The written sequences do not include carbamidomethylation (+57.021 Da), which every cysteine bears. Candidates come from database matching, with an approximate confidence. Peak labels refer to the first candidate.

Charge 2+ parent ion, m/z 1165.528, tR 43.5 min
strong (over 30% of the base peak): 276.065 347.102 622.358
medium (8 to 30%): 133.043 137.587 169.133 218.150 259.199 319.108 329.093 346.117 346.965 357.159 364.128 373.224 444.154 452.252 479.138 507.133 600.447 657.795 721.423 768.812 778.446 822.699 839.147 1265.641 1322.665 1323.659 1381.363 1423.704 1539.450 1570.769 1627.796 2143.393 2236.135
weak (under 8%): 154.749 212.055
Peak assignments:
mz,ion
218.15,y2
452.25,y4
622.36,y6
721.42,y7
778.45,y8
1265.64,y12
1322.67,y13
1423.70,y14
1570.77,y15
1627.80,y16
276.07,b2
347.10,b3
507.13,b4
329.09,b3-H2O
133.04,a1
319.11,a3
479.14,a4
357.16,internal CPV
444.15,internal DACP
1323.66,y13 isotope
Proposed sequence: CDACPVGFTGPMMQGVGISFAK
Conf.: 99%
Chemical formula: C100H156N26O30S4
Calculated mass: 2329.0364 Da
Share of listed intensity explained: 69%
Backbone bonds with an ion: 13 of 21

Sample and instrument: Protease: trypsin. Spectrometer: Q Exactive.